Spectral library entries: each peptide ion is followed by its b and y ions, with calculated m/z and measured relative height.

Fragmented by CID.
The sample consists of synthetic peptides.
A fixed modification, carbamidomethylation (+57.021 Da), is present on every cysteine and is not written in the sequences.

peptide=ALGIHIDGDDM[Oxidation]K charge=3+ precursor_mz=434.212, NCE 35
peak 147.113 / 31 <y1>
peak 147.578 / 31 <y2++>
peak 185.128 / 10000 <b2>
peak 205.091 / 6 <y3++>
peak 242.150 / 297 <b3>
peak 246.650 / 44 <b5++>
peak 262.605 / 48 <y4++>
peak 291.115 / 80 <y5++>
peak 294.148 / 2247 <y2>
peak 303.192 / 123 <b6++>
peak 348.629 / 193 <y6++>
peak 355.234 / 161 <b4>
peak 360.706 / 319 <b7++>
peak 389.216 / 144 <b8++>
peak 405.171 / 384 <y7++>
peak 409.175 / 446 <y3>
peak 473.700 / 2234 <y8++>
peak 492.293 / 290 <b5>
peak 504.243 / 1556 <b10++>
peak 524.202 / 88 <y4>
peak 530.242 / 1180 <y9++>
peak 558.753 / 1876 <y10++>
peak 577.761 / 312 <b11++>
peak 581.224 / 475 <y5>
peak 605.377 / 73 <b6>
peak 615.295 / 7007 <y11++>
peak 696.250 / 707 <y6>
peak 720.404 / 64 <b7>
peak 777.425 / 16 <b8>
peak 809.335 / 441 <y7>
peak 892.452 / 14 <b9>
peak 946.393 / 48 <y8>
peak 1059.478 / 7 <y9>

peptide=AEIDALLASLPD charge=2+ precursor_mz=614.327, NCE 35
peak 201.087 / 418 <b2>
peak 231.098 / 6079 <y2>
peak 314.171 / 542 <b3>
peak 344.182 / 1807 <y3>
peak 429.198 / 836 <b4>
peak 431.214 / 1402 <y4>
peak 500.235 / 3052 <b5>
peak 502.251 / 8267 <y5>
peak 726.403 / 10000 <b7>
peak 728.419 / 1330 <y7>
peak 797.440 / 4635 <b8>
peak 799.456 / 372 <y8>
peak 884.472 / 1402 <b9>
peak 914.483 / 328 <y9>
peak 997.556 / 2369 <b10>
peak 1027.567 / 184 <y10>
peak 1094.609 / 282 <b11>

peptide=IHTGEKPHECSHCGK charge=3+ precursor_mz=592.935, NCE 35
peak 176.603 / 25 <b3++>
peak 182.586 / 16 <y3++>
peak 204.134 / 49 <y2>
peak 205.113 / 22 <b4++>
peak 251.116 / 2057 <y4++>
peak 251.150 / 2057 <b2>
peak 333.682 / 13 <b6++>
peak 352.198 / 279 <b3>
peak 364.165 / 238 <y3>
peak 374.647 / 28 <y6++>
peak 382.208 / 34 <b7++>
peak 409.219 / 53 <b4>
peak 439.168 / 82 <y7++>
peak 450.738 / 81 <b8++>
peak 501.224 / 190 <y4>
peak 507.698 / 119 <y8++>
peak 515.259 / 533 <b9++>
peak 538.262 / 347 <b5>
peak 588.256 / 140 <y5>
peak 620.271 / 551 <y10++>
peak 638.791 / 15 <b11++>
peak 666.357 / 53 <b6>
peak 684.793 / 221 <y11++>
peak 707.320 / 229 <b12++>
peak 713.304 / 2028 <y12++>
peak 748.286 / 227 <y6>
peak 763.827 / 10000 <y13++>
peak 787.335 / 54 <b13++>
peak 815.846 / 384 <b14++>
peak 877.329 / 152 <y7>
peak 900.469 / 14 <b8>
peak 1014.388 / 61 <y8>
peak 1111.441 / 252 <y9>
peak 1239.536 / 5 <y10>

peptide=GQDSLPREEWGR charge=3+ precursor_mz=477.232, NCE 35
peak 175.119 / 13 <y1>
peak 186.087 / 683 <b2>
peak 209.614 / 4 <y3++>
peak 232.140 / 20 <y2>
peak 301.114 / 256 <b3>
peak 377.696 / 23 <b7++>
peak 388.146 / 91 <b4>
peak 416.707 / 67 <y6++>
peak 418.220 / 118 <y3>
peak 442.217 / 7 <b8++>
peak 501.230 / 288 <b5>
peak 506.738 / 67 <b9++>
peak 521.775 / 522 <y8++>
peak 547.262 / 31 <y4>
peak 565.291 / 1261 <y9++>
peak 598.283 / 22 <b6>
peak 599.778 / 24 <b10++>
peak 622.805 / 10000 <y10++>
peak 628.289 / 16 <b11++>
peak 676.305 / 31 <y5>
peak 686.834 / 11 <y11++>
peak 754.384 / 7 <b7>
peak 883.427 / 1 <b8>
peak 1012.469 / 2 <b9>

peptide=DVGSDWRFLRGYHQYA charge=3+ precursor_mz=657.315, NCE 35
peak 215.103 / 269 <b2>
peak 253.118 / 603 <y2>
peak 272.124 / 71 <b3>
peak 341.153 / 41 <y5++>
peak 359.156 / 81 <b4>
peak 381.177 / 271 <y3>
peak 408.685 / 12 <b7++>
peak 474.183 / 338 <b5>
peak 482.220 / 20 <b8++>
peak 504.257 / 43 <y8++>
peak 518.236 / 119 <y4>
peak 538.762 / 67 <b9++>
peak 577.791 / 74 <y9++>
peak 616.812 / 236 <b10++>
peak 645.323 / 92 <b11++>
peak 660.262 / 3 <b6>
peak 681.299 / 28 <y5>
peak 726.855 / 439 <b12++>
peak 738.321 / 1216 <y6>
peak 748.881 / 2993 <y11++>
peak 795.384 / 7334 <b13++>
peak 806.394 / 374 <y12++>
peak 816.363 / 108 <b7>
peak 849.910 / 648 <y13++>
peak 859.413 / 10000 <b14++>
peak 878.421 / 4792 <y14++>
peak 894.422 / 42 <y7>
peak 927.955 / 36 <y15++>
peak 940.945 / 141 <b15++>
peak 963.432 / 23 <b8>
peak 1007.506 / 13 <y8>
peak 1076.516 / 23 <b9>
peak 1154.574 / 8 <y9>
peak 1232.617 / 17 <b10>
peak 1289.639 / 2 <b11>
peak 1452.702 / 4 <b12>
peak 1589.761 / 1 <b13>

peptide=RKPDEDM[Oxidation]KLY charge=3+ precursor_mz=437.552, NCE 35
peak 182.081 / 2546 <y1>
peak 191.632 / 29 <b3++>
peak 212.134 / 129 <y3++>
peak 249.145 / 2123 <b4++>
peak 285.203 / 197 <b2>
peak 295.165 / 1259 <y2>
peak 313.666 / 160 <b5++>
peak 343.165 / 69 <y5++>
peak 371.180 / 10000 <b6++>
peak 382.256 / 301 <b3>
peak 407.686 / 652 <y6++>
peak 423.260 / 508 <y3>
peak 444.698 / 225 <b7++>
peak 465.200 / 30 <y7++>
peak 497.283 / 710 <b4>
peak 508.745 / 4829 <b8++>
peak 513.726 / 121 <y8++>
peak 565.287 / 7778 <b9++>
peak 570.296 / 1221 <y4>
peak 626.326 / 291 <b5>
peak 685.323 / 431 <y5>
peak 741.353 / 336 <b6>
peak 814.365 / 562 <y6>
peak 888.388 / 211 <b7>
peak 929.392 / 31 <y7>
peak 1016.483 / 10 <b8>
peak 1026.445 / 30 <y8>

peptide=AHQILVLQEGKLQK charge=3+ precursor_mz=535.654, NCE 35
peak 169.085 / 29 <b3++>
peak 209.103 / 1831 <b2>
peak 275.171 / 70 <y2>
peak 282.169 / 87 <b5++>
peak 287.190 / 117 <y5++>
peak 331.703 / 46 <b6++>
peak 337.162 / 690 <b3>
peak 351.711 / 163 <y6++>
peak 388.245 / 603 <b7++>
peak 388.255 / 603 <y3>
peak 415.740 / 210 <y7++>
peak 450.246 / 555 <b4>
peak 452.274 / 81 <b8++>
peak 472.282 / 1085 <y8++>
peak 516.350 / 327 <y4>
peak 521.816 / 865 <y9++>
peak 545.306 / 84 <b10++>
peak 563.330 / 739 <b5>
peak 573.372 / 963 <y5>
peak 578.358 / 867 <y10++>
peak 609.354 / 273 <b11++>
peak 634.900 / 1873 <y11++>
peak 662.398 / 2184 <b6>
peak 665.896 / 288 <b12++>
peak 698.930 / 10000 <y12++>
peak 702.414 / 1376 <y6>
peak 729.925 / 677 <b13++>
peak 767.459 / 112 <y13++>
peak 775.482 / 559 <b7>
peak 830.473 / 807 <y7>
peak 903.541 / 118 <b8>
peak 943.557 / 393 <y8>
peak 1032.584 / 90 <b9>
peak 1042.625 / 109 <y9>
peak 1089.605 / 40 <b10>
peak 1155.710 / 77 <y10>
peak 1217.700 / 43 <b11>
peak 1268.794 / 4 <y11>
peak 1330.784 / 27 <b12>

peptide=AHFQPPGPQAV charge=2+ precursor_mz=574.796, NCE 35
peak 189.123 / 191 <y2>
peak 209.103 / 441 <b2>
peak 291.145 / 8 <b5++>
peak 317.182 / 36 <y3>
peak 356.172 / 400 <b3>
peak 368.182 / 392 <b7++>
peak 414.235 / 493 <y4>
peak 416.709 / 154 <b8++>
peak 471.256 / 280 <y5>
peak 480.738 / 1263 <b9++>
peak 484.230 / 8535 <b4>
peak 516.257 / 10000 <b10++>
peak 539.277 / 349 <y10++>
peak 568.309 / 399 <y6>
peak 581.283 / 77 <b5>
peak 665.362 / 9438 <y7>
peak 678.336 / 152 <b6>
peak 735.357 / 435 <b7>
peak 793.420 / 187 <y8>
peak 832.410 / 84 <b8>
peak 940.489 / 50 <y9>
peak 960.469 / 657 <b9>
peak 1031.506 / 135 <b10>

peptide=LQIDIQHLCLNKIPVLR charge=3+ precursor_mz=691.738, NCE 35
peak 242.150 / 967 <b2>
peak 288.203 / 38 <y2>
peak 299.208 / 3 <y5++>
peak 355.234 / 150 <b3>
peak 363.255 / 25 <y6++>
peak 387.271 / 7 <y3>
peak 420.277 / 16 <y7++>
peak 424.735 / 16 <b7++>
peak 470.261 / 197 <b4>
peak 476.819 / 36 <y8++>
peak 481.277 / 20 <b8++>
peak 484.324 / 1406 <y4>
peak 556.834 / 195 <y9++>
peak 561.292 / 58 <b9++>
peak 583.345 / 92 <b5>
peak 597.408 / 405 <y5>
peak 613.376 / 230 <y10++>
peak 617.834 / 53 <b10++>
peak 674.856 / 327 <b11++>
peak 681.906 / 554 <y11++>
peak 711.404 / 38 <b6>
peak 725.503 / 137 <y6>
peak 738.903 / 242 <b12++>
peak 745.935 / 782 <y12++>
peak 795.445 / 924 <b13++>
peak 802.477 / 1212 <y13++>
peak 839.546 / 144 <y7>
peak 848.462 / 94 <b7>
peak 859.990 / 3599 <y14++>
peak 893.506 / 35 <b15++>
peak 916.532 / 10000 <y15++>
peak 950.048 / 56 <b16++>
peak 952.630 / 107 <y8>
peak 961.547 / 130 <b8>
peak 980.562 / 279 <y16++>
peak 1112.661 / 60 <y9>
peak 1121.577 / 56 <b9>
peak 1225.745 / 17 <y10>
peak 1234.661 / 65 <b10>
peak 1348.704 / 60 <b11>
peak 1362.804 / 18 <y11>
peak 1476.799 / 3 <b12>

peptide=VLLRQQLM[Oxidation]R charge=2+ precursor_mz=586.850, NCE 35
peak 175.119 / 4412 <y1>
peak 213.160 / 4641 <b2>
peak 282.152 / 527 <y4++>
peak 322.154 / 1896 <y2>
peak 326.244 / 2015 <b3>
peak 346.181 / 760 <y5++>
peak 424.232 / 1376 <y6++>
peak 426.277 / 1300 <b7++>
peak 435.238 / 3098 <y3>
peak 480.774 / 4412 <y7++>
peak 482.345 / 7266 <b4>
peak 499.794 / 5205 <b8++>
peak 537.316 / 7754 <y8++>
peak 563.297 / 9502 <y4>
peak 610.404 / 3696 <b5>
peak 691.356 / 7500 <y5>
peak 738.462 / 3884 <b6>
peak 847.457 / 840 <y6>
peak 851.546 / 7407 <b7>
peak 998.582 / 10000 <b8>
peak 1073.625 / 307 <y8>

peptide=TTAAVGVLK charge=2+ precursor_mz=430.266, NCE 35
peak 147.113 / 250 <y1>
peak 203.103 / 3428 <b2>
peak 260.197 / 374 <y2>
peak 274.140 / 273 <b3>
peak 293.700 / 23 <y6++>
peak 329.218 / 152 <y7++>
peak 345.177 / 624 <b4>
peak 359.265 / 105 <y3>
peak 379.742 / 249 <y8++>
peak 416.287 / 1106 <y4>
peak 444.245 / 293 <b5>
peak 501.267 / 227 <b6>
peak 515.355 / 1036 <y5>
peak 586.392 / 2089 <y6>
peak 600.335 / 930 <b7>
peak 657.429 / 10000 <y7>
peak 713.419 / 165 <b8>
peak 758.477 / 211 <y8>

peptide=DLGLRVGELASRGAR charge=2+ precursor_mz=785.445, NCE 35
peak 229.118 / 13 <b2>
peak 246.156 / 14 <y2>
peak 286.140 / 70 <b3>
peak 303.178 / 136 <y3>
peak 356.211 / 12 <b7++>
peak 365.720 / 11 <y7++>
peak 399.224 / 54 <b4>
peak 430.241 / 4 <y8++>
peak 459.279 / 60 <y4>
peak 477.274 / 24 <b9++>
peak 508.286 / 51 <y10++>
peak 546.311 / 49 <y5>
peak 555.325 / 211 <b5>
peak 556.309 / 93 <b11++>
peak 586.336 / 61 <y11++>
peak 617.348 / 53 <y6>
peak 634.359 / 334 <b12++>
peak 642.878 / 117 <y12++>
peak 654.393 / 202 <b6>
peak 662.870 / 209 <b13++>
peak 671.389 / 422 <y13++>
peak 698.389 / 2920 <b14++>
peak 711.415 / 408 <b7>
peak 727.931 / 10000 <y14++>
peak 730.432 / 498 <y7>
peak 840.457 / 750 <b8>
peak 859.474 / 148 <y8>
peak 916.496 / 117 <y9>
peak 953.541 / 93 <b9>
peak 1015.564 / 202 <y10>
peak 1024.579 / 196 <b10>
peak 1111.611 / 113 <b11>
peak 1171.665 / 10 <y11>
peak 1267.712 / 123 <b12>
peak 1284.750 / 22 <y12>
peak 1324.733 / 14 <b13>
peak 1341.771 / 4 <y13>
peak 1395.770 / 172 <b14>